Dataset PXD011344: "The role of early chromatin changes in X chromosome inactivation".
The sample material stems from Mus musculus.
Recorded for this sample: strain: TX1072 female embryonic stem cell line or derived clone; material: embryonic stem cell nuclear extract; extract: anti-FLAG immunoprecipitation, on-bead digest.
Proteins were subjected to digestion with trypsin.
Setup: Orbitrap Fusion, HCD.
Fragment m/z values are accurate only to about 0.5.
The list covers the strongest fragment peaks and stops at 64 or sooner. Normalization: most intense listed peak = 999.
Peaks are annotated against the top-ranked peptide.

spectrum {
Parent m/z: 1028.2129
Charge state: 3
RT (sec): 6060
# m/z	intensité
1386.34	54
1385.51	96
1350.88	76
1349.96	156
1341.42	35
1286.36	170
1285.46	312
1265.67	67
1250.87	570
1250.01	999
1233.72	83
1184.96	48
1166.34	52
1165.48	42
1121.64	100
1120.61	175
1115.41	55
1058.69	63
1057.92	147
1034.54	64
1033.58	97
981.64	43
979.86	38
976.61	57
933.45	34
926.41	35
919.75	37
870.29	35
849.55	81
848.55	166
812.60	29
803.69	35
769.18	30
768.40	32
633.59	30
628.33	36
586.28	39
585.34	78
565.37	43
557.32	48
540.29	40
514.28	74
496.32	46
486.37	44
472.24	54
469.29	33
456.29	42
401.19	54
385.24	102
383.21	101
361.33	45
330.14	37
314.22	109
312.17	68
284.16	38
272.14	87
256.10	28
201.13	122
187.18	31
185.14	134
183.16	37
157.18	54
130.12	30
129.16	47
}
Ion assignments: 361.33 [y3 +TLK], 565.37 [y5 +GF], 848.55 [y7 +PW], 976.61 [y9 +GA], 1033.58 [y10 +G], 1120.61 [y11 +S], 1233.72 [y12 +L], 1057.92 [y20^2], 1250.01 [y24^2], 1285.46 [y25^2 +A], 1349.96 [y26^2 +E], 1385.51 [y27^2 +A], 185.14 [b2 +LA], 314.22 [b3 +E], 385.24 [b4 +A], 514.28 [b5 +E], 585.34 [b6 +A], 129.16 [y1-18], 496.32 [b5-18], 157.18 [a2], 557.32 [a6], 586.28 [b6 13C], 849.55 [y7 13C], 1034.54 [y10 13C], 1121.64 [y11 13C]
Possible peptides:
1. LAEAEAPATDGVRLVEVQLSGGAPWGFTLK (very strong)
Molecular formula: C139H220N36O43 | Calculated mass: 3081.6135 Da | Mass error: +1.1 ppm | Bond coverage: 13 of 29 | Protein match: Protein Shroom2 (Shroom2, A2ALU4) | Species: Mus musculus | Residues whose order the peaks leave open: L1-A2, P7-D10, G11-Q18, G22-A23, P24-W25, G26-F27, T28-K30